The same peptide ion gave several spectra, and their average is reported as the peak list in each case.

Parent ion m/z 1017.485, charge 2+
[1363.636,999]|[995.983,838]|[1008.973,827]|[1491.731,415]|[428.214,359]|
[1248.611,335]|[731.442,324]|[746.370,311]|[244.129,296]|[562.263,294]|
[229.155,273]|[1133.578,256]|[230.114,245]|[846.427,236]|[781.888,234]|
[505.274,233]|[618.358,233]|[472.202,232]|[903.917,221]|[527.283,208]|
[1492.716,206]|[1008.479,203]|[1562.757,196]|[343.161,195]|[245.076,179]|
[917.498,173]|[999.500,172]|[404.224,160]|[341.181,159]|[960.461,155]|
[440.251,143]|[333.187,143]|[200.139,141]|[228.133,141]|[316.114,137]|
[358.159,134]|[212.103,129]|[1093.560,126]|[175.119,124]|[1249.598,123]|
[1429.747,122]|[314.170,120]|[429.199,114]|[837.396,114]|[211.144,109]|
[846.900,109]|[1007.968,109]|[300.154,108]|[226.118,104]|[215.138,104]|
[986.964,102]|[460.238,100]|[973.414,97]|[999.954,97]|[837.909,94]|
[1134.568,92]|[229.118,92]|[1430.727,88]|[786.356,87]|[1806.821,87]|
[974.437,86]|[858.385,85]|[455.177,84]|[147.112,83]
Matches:
1) (carb)-AIDEAKDDDTADILTAASR	0.99
Explained peaks: 1363.636 is y13; 1008.973 is parent-NH3++; 1491.731 is y14; 1248.611 is y12; 731.442 is y7; 746.370 is y14++; 244.129 is internal KD; 1133.578 is y11; 230.114 is internal AAS; 781.888 is y15++; 505.274 is y5; 618.358 is y6; 472.202 is b4; 903.917 is y17++; 1492.716 is y14 M+1; 1008.479 is parent-H2O++; 1562.757 is y15; 343.161 is b3; 245.076 is internal DE; 917.498 is y9; 404.224 is y4; 960.461 is y18++; 333.187 is y3; 200.139 is a2; 228.133 is b2; 316.114 is internal DEA; 358.159 is internal IDE; 212.103 is internal AAS-H2O; 175.119 is y1; 1249.598 is y12 M+1; 429.199 is internal IDEA; 837.396 is y16-H2O++; 300.154 is internal ADI; 215.138 is internal LT; 837.909 is y16-NH3++; 1134.568 is y11 M+1; 229.118 is internal ID; 786.356 is b7; 1806.821 is y17

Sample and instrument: Sample source (organism): Escherichia coli. Precursors were fragmented using HCD.